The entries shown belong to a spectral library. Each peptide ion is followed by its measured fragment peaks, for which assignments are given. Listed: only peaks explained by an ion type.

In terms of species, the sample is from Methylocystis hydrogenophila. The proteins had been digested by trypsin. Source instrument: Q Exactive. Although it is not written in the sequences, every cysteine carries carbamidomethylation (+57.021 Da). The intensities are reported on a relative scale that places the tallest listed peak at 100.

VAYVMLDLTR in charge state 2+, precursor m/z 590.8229
86.097 60 imm(L/I)
104.053 11 imm(M)
136.076 100 imm(Y)
143.118 37 a2
171.113 58 b2
175.119 25 y1
215.139 8 int LT
235.144 32 int YV-CO
263.139 13 int YV
334.176 41 b3
389.252 19 y3
504.278 15 y4
600.339 14 y5-NH3
617.361 32 y5
748.402 95 y6
847.471 44 y7
1010.532 34 y8
1081.574 15 y9
Confidence in the match: 0.99

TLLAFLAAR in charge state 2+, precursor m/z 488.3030
74.061 6 a1
86.097 79 imm(L/I)
120.081 21 imm(F)
157.134 7 int LA-CO
175.119 17 y1
185.129 8 int LA
187.144 100 a2
215.139 58 b2
233.164 9 int FL-CO
246.156 3 y2
261.159 8 int FL
289.178 2 y5++
300.169 5 y3-NH3
317.193 9 y3
328.223 7 b3
332.197 5 int LAF
430.277 13 y4
577.344 25 y5
648.384 53 y6
761.466 67 y7
Confidence in the match: 0.99